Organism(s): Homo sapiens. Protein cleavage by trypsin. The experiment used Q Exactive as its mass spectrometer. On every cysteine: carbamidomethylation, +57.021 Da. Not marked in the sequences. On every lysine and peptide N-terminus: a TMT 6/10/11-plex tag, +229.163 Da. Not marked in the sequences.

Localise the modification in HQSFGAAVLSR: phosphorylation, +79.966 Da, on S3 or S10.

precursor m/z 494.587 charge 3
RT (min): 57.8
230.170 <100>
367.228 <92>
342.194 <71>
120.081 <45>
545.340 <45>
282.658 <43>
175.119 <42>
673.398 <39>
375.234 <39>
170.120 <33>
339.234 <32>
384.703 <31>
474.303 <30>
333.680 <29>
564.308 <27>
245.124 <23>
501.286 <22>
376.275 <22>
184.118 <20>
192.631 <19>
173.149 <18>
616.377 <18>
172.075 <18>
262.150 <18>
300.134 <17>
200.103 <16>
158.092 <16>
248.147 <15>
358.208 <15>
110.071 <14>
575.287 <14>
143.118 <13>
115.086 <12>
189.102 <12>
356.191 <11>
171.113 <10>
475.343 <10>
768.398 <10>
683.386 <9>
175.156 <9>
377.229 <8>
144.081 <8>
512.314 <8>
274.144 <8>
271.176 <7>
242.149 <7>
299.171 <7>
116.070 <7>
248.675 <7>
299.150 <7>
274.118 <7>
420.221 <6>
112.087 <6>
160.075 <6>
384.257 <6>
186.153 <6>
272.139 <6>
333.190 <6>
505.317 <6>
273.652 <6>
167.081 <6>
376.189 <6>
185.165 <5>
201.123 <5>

The modification is placed on S3, which gives HQS(ph)FGAAVLSR. S3 accounts for y3+ at 375.234, y5+ at 545.340 and y7+ at 673.398, which S10 cannot do.

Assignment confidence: high
Peaks accounted for:
110.071 Imm-H
112.087 Imm-R-NH3
120.081 Imm-F
143.118 int AV-CO
158.092 y1-NH3+
171.113 int AV
175.119 y1+
184.118 b1++
200.103 int GAA
201.123 int LS
230.170 intact tag
242.149 int AAV
245.124 y2-NH3+
248.147 b2++
262.150 y2+
282.658 b3-H3PO4++
299.171 int GAAV
339.234 a1+
356.191 b4-H3PO4++
358.208 y3-NH3+
367.228 b1+
375.234 y3+
384.703 b5-H3PO4++
420.221 b6-H3PO4++
474.303 y4+
545.340 y5+
564.308 b3-H3PO4+
616.377 y6+
673.398 y7+
768.398 b5-H3PO4+